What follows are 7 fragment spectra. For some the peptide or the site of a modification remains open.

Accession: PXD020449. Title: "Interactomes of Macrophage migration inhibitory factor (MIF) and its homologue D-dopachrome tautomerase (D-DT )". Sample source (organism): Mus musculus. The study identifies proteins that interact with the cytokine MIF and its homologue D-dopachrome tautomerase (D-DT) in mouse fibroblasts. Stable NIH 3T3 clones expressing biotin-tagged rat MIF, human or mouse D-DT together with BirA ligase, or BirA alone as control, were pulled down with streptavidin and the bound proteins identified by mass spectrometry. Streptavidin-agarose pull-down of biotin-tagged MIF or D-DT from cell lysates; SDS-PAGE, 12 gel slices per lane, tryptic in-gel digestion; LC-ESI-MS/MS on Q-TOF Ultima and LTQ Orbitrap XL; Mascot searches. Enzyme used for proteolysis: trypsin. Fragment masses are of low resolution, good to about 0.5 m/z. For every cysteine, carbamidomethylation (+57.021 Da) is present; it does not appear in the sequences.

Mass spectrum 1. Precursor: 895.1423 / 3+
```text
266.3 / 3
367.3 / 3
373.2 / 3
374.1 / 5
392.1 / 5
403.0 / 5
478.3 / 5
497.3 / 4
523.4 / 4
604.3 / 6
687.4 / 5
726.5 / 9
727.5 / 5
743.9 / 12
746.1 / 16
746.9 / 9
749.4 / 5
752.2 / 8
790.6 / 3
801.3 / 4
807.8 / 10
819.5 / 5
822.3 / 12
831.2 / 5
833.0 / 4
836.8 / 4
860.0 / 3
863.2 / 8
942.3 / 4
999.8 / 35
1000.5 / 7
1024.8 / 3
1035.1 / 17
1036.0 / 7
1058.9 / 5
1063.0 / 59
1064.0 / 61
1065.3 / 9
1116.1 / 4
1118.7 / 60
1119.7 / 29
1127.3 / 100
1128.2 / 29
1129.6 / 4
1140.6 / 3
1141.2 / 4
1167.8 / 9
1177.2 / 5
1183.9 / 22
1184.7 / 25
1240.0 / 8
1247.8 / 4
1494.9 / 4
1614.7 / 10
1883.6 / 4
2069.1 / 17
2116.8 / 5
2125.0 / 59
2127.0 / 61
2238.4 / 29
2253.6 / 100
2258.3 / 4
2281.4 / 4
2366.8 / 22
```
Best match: TSEIQGANQLLELFDLGKYFIQR, probability 0.90
Calculated mass: 2682.4017 Da | Mass error: +1.2 ppm | Bond coverage: 7 of 22 | Organism: Mus musculus
Fragment assignments:
b7 687.4
y5 726.5
y5 M+1 727.5
y19-H2O 3+ 746.1
y6-H2O 836.8
y15 2+ 942.3
y8 1024.8
y18 2+ 1063.0
y19 2+ 1127.3
y20 2+ 1183.9
y19 2253.6
y20 2366.8

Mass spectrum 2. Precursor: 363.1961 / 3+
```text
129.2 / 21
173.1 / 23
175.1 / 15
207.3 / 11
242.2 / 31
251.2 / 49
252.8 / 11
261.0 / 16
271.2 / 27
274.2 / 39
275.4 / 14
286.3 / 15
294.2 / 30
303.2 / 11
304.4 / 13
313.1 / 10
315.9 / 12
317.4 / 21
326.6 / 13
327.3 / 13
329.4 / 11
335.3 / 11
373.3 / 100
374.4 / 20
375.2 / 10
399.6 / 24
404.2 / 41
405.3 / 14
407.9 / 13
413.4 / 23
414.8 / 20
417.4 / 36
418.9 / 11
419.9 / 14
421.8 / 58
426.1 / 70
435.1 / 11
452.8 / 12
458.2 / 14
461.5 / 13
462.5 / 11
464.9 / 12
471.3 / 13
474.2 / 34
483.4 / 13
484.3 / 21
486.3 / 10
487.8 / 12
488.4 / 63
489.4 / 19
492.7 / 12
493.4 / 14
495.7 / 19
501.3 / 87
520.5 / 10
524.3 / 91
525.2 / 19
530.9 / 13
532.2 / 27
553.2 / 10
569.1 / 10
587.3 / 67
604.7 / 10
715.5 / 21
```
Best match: KDDEVQVVR, probability 0.80; else EDKTLQTPR, probability 0.10
More than one sequence is compatible with the scan.
Fragment assignments, taking the likeliest candidate:
y1 175.1
y4 2+ 251.2
y2 274.2
b5 2+ 294.2
y3 373.3
y3 M+1 374.4
b7 2+ 407.9
b4 488.4
b4 M+1 489.4
y4 501.3
b5 587.3
b6 715.5

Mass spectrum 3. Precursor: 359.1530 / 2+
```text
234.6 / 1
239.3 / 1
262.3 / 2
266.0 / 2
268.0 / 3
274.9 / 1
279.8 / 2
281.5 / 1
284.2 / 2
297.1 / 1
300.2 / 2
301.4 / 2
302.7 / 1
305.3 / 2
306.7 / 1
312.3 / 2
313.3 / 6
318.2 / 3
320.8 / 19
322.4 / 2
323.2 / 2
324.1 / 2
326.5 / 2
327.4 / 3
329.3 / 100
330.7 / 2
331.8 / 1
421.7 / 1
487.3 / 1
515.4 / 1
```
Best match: [-17.0265]-QGCGQGK, probability 0.55
Fragment assignments:
b3 329.3

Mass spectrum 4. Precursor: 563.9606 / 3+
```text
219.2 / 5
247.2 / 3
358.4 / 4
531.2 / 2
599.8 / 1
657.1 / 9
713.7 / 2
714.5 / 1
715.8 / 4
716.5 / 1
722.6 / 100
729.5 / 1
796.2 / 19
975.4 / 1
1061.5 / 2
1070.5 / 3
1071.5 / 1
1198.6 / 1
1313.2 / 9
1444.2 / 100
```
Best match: VFVFPRESETDHVK, probability 0.80; else VM[+15.9949]TDHNMSLEKLKK, probability 0.10
More than one sequence is compatible with the scan.
Fragment assignments, taking the likeliest candidate:
a2 219.2
b2 247.2
y13 3+ 531.2
y12 2+ 722.6
y13 2+ 796.2
y12 1444.2

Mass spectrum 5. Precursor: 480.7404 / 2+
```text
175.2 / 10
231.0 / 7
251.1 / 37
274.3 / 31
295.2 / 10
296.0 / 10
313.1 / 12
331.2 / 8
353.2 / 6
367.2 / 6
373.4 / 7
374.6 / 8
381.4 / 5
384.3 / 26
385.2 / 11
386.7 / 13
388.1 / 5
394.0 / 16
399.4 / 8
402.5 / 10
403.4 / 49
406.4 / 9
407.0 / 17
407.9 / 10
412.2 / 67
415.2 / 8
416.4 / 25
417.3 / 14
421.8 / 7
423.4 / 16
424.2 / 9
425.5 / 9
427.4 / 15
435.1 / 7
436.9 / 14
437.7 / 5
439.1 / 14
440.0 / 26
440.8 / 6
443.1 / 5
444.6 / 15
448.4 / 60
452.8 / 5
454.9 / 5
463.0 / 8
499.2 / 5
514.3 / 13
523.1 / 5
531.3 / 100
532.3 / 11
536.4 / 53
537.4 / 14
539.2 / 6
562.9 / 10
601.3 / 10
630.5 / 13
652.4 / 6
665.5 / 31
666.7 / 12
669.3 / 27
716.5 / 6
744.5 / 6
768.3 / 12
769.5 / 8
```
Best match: ESNVQEVR, probability 0.99
Calculated mass: 959.4672 Da | Mass error: -1.0 ppm | Bond coverage: 7 of 7
Fragment assignments:
y1 175.2
y2 274.3
b3-H2O 313.1
b3 331.2
y3 403.4
y7 2+ 416.4
y4-NH3 514.3
y4 531.3
y4 M+1 532.3
y5 630.5
b6-H2O 669.3
y6 744.5

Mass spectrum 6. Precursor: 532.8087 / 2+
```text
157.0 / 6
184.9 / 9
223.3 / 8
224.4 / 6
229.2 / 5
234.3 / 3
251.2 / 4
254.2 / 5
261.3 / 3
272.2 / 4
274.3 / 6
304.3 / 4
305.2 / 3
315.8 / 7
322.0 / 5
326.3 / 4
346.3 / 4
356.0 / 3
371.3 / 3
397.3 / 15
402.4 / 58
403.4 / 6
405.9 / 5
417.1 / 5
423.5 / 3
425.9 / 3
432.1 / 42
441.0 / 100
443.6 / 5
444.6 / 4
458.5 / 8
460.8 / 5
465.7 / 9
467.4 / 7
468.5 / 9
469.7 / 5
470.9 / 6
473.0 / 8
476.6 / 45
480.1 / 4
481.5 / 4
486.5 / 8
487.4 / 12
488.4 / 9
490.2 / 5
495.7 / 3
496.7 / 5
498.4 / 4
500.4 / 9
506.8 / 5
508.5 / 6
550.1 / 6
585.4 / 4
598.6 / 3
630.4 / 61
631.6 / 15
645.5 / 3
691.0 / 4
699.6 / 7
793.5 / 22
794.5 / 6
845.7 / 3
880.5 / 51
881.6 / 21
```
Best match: LASYLDKVR, probability 0.85
Calculated mass: 1063.6026 Da | Mass error: +0.2 ppm | Bond coverage: 6 of 8
Fragment assignments:
b2 184.9
b3-H2O 254.2
b3 272.2
y2 274.3
y6 2+ 397.3
y3 402.4
y3 M+1 403.4
y7-H2O 2+ 432.1
y7 2+ 441.0
y8 2+ 476.6
y4-NH3 500.4
y5 630.4
y5 M+1 631.6
b6-H2O 645.5
y6 793.5
y6 M+1 794.5
y7 880.5
y7 M+1 881.6

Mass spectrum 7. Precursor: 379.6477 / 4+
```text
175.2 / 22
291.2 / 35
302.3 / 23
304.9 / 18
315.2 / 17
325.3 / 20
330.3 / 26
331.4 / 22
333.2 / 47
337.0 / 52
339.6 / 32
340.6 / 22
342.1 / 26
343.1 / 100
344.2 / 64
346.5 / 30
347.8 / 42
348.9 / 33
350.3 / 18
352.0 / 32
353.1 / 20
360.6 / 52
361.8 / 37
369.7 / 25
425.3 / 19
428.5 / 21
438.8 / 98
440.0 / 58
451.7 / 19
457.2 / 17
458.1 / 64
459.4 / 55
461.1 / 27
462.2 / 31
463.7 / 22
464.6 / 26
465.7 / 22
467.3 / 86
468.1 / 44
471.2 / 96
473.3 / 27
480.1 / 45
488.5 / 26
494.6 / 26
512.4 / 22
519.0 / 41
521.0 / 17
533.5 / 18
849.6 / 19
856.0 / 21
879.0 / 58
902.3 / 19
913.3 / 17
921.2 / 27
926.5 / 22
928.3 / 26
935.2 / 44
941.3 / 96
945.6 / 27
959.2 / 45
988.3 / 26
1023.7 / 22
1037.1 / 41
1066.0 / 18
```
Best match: not identified